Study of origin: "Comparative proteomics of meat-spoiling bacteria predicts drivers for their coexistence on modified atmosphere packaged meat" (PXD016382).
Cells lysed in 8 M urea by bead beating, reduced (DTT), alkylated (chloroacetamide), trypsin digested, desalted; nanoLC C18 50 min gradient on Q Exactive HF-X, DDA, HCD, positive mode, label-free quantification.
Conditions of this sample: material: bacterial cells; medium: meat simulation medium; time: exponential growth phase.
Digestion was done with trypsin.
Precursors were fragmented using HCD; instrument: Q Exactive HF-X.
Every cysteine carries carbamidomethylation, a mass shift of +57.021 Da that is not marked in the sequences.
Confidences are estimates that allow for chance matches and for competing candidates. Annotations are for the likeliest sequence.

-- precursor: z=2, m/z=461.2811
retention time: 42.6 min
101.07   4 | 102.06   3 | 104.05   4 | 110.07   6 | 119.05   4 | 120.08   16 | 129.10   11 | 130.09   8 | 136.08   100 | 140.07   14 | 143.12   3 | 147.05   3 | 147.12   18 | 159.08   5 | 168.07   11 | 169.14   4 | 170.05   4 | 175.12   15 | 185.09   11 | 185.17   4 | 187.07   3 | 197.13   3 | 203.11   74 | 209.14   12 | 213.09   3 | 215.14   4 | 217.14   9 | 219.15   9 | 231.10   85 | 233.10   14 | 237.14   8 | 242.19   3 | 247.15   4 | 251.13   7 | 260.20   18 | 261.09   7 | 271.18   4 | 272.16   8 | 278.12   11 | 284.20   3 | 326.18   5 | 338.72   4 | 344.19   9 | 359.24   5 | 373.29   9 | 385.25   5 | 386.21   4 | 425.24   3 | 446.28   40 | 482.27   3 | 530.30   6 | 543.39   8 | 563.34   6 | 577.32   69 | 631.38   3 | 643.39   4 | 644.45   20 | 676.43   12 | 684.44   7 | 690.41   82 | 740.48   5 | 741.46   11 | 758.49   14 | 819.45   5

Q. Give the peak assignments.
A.
* 147.12 = y1 +K
* 260.20 = y2 +L
* 373.29 = y3 +I
* 543.39 = y5 +GI
* 644.45 = y6 +T
* 758.49 = y7 +N
* 278.12 = b2 +YN
* 129.10 = y1-H2O
* 130.09 = y1-NH3
* 242.19 = y2-H2O
* 740.48 = y7-H2O
* 741.46 = y7-NH3
* 261.09 = b2-NH3
* 272.16 = int(TGI)
* 284.20 = int(GII)
* 385.25 = int(TGII)
* 386.21 = int(NTGI)
* 136.08 = imm(Y)

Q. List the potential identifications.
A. YNTGIILK (prob. 0.99)

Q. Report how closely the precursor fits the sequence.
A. With a calculated m/z of 461.2738, the error comes to +15.7 ppm.

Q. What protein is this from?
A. Transcription antiterminator BglG (licT, A0A1D2KEQ0, Brochothrix thermosphacta), residues 108 to 115.